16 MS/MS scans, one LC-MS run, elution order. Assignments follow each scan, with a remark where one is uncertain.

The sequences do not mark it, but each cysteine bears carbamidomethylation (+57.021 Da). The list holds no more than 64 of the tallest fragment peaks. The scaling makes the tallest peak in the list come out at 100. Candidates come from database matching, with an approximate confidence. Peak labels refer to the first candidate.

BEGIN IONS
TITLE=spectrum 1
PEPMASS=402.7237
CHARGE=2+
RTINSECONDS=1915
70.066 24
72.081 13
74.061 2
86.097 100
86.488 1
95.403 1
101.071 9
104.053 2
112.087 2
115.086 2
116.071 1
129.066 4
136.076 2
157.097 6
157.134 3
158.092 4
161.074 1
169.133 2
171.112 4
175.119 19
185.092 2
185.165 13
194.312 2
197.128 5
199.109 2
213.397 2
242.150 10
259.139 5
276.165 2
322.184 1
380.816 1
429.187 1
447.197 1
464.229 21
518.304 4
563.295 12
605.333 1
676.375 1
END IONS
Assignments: 86.097: immonium L/I; 464.229: y4; 175.119: y1; 72.081: immonium V; 563.295: y5; 242.150: b3; 101.071: a2; 157.097: int. VG; 259.139: y2-NH3; 129.066: b2; 158.092: y1-NH3; 104.053: immonium M; 74.061: immonium T; 112.087: immonium R-NH3; 276.165: y2; 447.197: y4-NH3; 676.375: y6
Assignment: GAIVGMTR
Estimated probability: 0.50
Runners-up: GALVGMTR 0.50

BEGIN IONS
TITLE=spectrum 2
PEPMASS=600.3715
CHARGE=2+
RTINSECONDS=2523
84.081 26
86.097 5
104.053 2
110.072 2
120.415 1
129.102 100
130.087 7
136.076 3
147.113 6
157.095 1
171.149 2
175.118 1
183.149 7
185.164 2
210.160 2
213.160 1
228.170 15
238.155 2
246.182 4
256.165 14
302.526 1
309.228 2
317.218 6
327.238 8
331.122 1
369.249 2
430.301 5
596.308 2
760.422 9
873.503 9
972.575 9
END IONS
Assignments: 129.102: y1-H2O; 84.081: immonium K-NH3; 228.170: b2; 760.422: y8; 972.575: y10; 873.503: y9; 327.238: b3; 130.087: y1-NH3; 147.113: y1; 317.218: y3; 86.097: immonium L/I; 430.301: y4; 246.182: y2; 309.228: b3-H2O; 210.160: b2-H2O; 331.122: int. GTGD
Assignment: VKVLGTGDIAVK
Estimated probability: 0.99
Mods: none

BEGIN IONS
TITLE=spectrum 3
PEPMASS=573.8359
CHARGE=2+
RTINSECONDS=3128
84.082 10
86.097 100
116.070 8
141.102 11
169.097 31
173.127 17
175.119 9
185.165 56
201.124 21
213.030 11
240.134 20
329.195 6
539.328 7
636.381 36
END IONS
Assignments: 86.097: immonium L/I; 636.381: y6; 169.097: int. AP; 201.124: b2; 240.134: int. APA; 173.127: a2; 141.102: int. AP-CO; 175.119: y1; 539.328: y5; 329.195: y3
Assignment: SIAPAAPPIPGR
Estimated probability: 0.90
Mods: none

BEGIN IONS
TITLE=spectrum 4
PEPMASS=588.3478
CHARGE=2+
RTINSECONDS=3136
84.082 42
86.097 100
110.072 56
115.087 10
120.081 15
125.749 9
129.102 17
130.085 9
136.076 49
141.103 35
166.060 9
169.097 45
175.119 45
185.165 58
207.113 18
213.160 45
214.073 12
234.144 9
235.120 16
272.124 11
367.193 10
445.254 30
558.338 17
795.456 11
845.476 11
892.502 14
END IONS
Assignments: 86.097: immonium L/I; 185.165: a2; 110.072: immonium H; 175.119: y1; 213.160: b2; 169.097: int. AP; 141.103: int. AP-CO; 892.502: y7; 795.456: y6
Assignment: VIAPQELLHR
Estimated probability: 0.90
Mods: none

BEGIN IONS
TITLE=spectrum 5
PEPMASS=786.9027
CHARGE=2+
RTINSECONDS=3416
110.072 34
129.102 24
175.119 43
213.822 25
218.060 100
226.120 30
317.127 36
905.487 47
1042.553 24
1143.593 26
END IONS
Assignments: 218.060: b2; 905.487: y8; 175.119: y1; 317.127: b3; 110.072: immonium H; 1143.593: y10; 1042.553: y9
Assignment: GCVLTHGNFVELAR
Estimated probability: 0.90
Mods: only the fixed ones

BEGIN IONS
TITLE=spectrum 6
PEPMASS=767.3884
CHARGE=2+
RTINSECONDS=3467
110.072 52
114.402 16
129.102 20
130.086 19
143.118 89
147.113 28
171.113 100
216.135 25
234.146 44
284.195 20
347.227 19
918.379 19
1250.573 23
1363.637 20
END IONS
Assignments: 171.113: b2; 143.118: a2; 110.072: immonium H; 1250.573: y10; 284.195: b3; 1363.637: y11
Assignment: LGLHDADDLVYFR
Estimated probability: 0.60

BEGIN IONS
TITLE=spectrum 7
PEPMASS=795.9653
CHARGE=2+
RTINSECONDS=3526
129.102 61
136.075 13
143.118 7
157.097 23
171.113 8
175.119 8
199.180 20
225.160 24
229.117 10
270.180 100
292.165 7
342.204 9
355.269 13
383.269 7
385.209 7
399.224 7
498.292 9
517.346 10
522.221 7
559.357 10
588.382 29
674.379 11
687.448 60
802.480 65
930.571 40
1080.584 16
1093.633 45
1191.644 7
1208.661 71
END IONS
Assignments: 270.180: b3; 1208.661: y10; 802.480: y7; 129.102: a2; 687.448: y6; 1093.633: y9; 930.571: y8; 588.382: y5; 157.097: b2; 136.075: immonium Y; 355.269: a4; 229.117: int. ID; 517.346: y4; 498.292: b5; 342.204: int. LID; 171.113: int. GL; 143.118: int. GL-CO; 1191.644: y10-NH3; 292.165: int. YK; 399.224: int. GLID; 383.269: b4; 522.221: int. DYKD
Assignment: VGLIDYKDVATLRK
Estimated probability: 0.99
Mods: none

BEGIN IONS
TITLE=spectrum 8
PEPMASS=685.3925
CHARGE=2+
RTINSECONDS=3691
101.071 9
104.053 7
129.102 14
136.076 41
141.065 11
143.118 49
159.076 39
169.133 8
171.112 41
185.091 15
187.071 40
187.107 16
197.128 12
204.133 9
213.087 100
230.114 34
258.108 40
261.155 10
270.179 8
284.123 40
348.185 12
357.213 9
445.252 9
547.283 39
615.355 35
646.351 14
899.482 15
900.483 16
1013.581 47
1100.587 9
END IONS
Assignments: 143.118: a2; 1013.581: y11; 171.112: b2; 615.355: y7; 900.483: y10-NH3 M+1; 899.482: y10-NH3; 1100.587: y12; 445.252: y5; 357.213: b4; 270.179: b3
Assignment: GIVSPTTVGIAAAGR
Estimated probability: 0.90
Mods: none
Apparently also in the isolation window: ADAMSADSPVTQYAVAQSGGK, 3+, precursor 685.32. Ions: 187.071: b2; 204.133: y2; 258.108: b3; 261.155: y3; 348.185: y4; 547.283: y6; 646.351: y7

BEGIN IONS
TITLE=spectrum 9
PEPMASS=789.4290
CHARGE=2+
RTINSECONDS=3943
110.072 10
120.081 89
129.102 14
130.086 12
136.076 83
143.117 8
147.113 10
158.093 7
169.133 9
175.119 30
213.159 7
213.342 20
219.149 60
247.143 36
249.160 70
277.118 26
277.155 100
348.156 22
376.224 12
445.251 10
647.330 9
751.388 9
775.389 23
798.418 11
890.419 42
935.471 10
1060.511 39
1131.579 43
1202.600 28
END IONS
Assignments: 277.155: b2; 120.081: immonium F; 136.076: immonium Y; 249.160: a2; 1131.579: y10; 129.102: y1-H2O; 130.086: y1-NH3; 376.224: b3; 798.418: y7; 110.072: immonium H; 935.471: y8; 147.113: y1; 213.159: int. LV
Assignment: YLVAPVHFAAQYAK
Estimated probability: 0.90
Mods: none
Apparently also in the isolation window: VFEAAGIDQAMAAQR, 2+, precursor 789.39. Ions: 175.119: y1; 247.143: b2; 445.251: y4; 647.330: y6; 775.389: y7; 890.419: y8; 1202.600: y12

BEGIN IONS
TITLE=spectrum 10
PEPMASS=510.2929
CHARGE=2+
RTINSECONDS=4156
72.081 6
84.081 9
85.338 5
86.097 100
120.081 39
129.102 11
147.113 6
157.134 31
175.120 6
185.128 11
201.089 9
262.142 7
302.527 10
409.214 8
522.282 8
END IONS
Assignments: 86.097: immonium L/I; 120.081: immonium F; 157.134: a2; 185.128: b2; 129.102: y1-H2O; 84.081: immonium K-NH3; 201.089: int. AE; 409.214: y3; 522.282: y4; 262.142: y2; 147.113: y1
Assignment: LAAEIIFDK
Estimated probability: 0.99
Mods: none

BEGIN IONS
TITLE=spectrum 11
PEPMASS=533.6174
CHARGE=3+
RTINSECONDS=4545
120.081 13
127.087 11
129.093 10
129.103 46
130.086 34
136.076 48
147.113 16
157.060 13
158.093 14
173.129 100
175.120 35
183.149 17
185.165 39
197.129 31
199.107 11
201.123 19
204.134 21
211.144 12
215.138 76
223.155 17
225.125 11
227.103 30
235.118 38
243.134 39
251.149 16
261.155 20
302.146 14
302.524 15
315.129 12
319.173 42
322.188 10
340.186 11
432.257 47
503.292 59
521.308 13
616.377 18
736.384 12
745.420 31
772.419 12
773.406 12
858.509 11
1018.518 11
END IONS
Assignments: 173.129: a2; 503.292: y5; 432.257: y4; 319.173: y3; 175.120: y1; 745.420: y7; 201.123: b2; 616.377: y6; 158.093: y1-NH3; 302.146: y3-NH3; 315.129: int. AEN; 858.509: y8; 340.186: int. PEL
Assignment: TVAENPELELALGSR
Estimated probability: 0.99
Mods: none

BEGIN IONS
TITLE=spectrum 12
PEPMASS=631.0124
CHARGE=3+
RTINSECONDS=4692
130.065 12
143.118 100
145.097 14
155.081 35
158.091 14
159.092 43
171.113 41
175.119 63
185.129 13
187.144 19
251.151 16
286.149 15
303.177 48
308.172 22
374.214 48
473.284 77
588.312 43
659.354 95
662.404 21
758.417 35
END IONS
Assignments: 143.118: a2; 659.354: y7; 473.284: y5; 175.119: y1; 303.177: y3; 374.214: y4; 588.312: y6; 171.113: b2; 758.417: y8; 308.172: int. GLH; 662.404: b7; 251.151: int. LH; 286.149: y3-NH3; 158.091: y1-NH3
Assignment: AVLGLHAPMATAVADVAGAR
Estimated probability: 0.90
Mods: none

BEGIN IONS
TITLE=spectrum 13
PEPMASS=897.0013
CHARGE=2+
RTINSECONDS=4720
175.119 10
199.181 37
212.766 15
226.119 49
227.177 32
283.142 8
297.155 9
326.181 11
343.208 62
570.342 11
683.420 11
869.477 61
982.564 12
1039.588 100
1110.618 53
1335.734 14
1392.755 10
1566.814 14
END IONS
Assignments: 1039.588: y10; 343.208: y3; 869.477: y8; 1110.618: y11; 226.119: int. PQ; 199.181: a2; 227.177: b2; 1335.734: y13; 1566.814: y16; 982.564: y9; 326.181: y3-NH3; 570.342: y5; 683.420: y6; 1392.755: y14; 175.119: y1; 297.155: int. PQA
Assignment: LLSSGPQAGLGEINLPAR
Estimated probability: 0.99
Mods: none
Source protein: Aspartate ammonia-lyase (aspA, A0A2T7WWQ6)

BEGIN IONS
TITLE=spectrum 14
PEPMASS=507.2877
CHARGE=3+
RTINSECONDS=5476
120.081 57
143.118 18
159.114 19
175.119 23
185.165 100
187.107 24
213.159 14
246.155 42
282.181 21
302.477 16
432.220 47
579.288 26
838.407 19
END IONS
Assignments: 185.165: a2; 120.081: immonium F; 432.220: y4; 246.155: y2; 579.288: y5; 187.107: int. SV; 175.119: y1; 282.181: b3-H2O; 159.114: int. SV-CO; 838.407: y8; 213.159: b2
Assignment: VLSVVALGTTFGEAR
Estimated probability: 0.90
Mods: none

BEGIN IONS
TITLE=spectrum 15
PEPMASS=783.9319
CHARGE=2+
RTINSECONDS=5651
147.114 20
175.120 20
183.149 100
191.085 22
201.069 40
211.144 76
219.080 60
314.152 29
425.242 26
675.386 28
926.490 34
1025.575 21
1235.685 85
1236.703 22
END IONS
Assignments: 183.149: int. LP-CO; 1235.685: y11; 211.144: int. LP; 219.080: b2; 201.069: b2-H2O; 926.490: y8; 314.152: b3-H2O; 675.386: int. PLVDLH; 425.242: int. PLVD; 191.085: a2; 1025.575: y9; 147.114: y1
Assignment: MSLPLVDLHVDLSK
Estimated probability: 0.90
Mods: none

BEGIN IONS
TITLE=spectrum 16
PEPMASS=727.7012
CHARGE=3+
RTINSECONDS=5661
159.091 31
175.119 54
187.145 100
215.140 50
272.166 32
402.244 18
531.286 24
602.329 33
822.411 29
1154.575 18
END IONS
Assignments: 187.145: int. TL-CO; 175.119: y1; 215.140: int. TL; 602.329: y5; 272.166: b3; 159.091: immonium W; 822.411: y7; 531.286: y4; 402.244: y3
Assignment: LASETLTWLETNGYAEQVR
Estimated probability: 0.90
Mods: none

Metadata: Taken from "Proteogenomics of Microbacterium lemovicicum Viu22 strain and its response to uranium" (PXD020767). Organism(s): Microbacterium sp. LEw-1055. Proteins separated by SDS-PAGE, bands sliced and digested with trypsin; peptides analysed by nanoLC-MS/MS on a Q Exactive HF with a 180-min gradient. The protease here was trypsin. MS instrument: Q Exactive HF.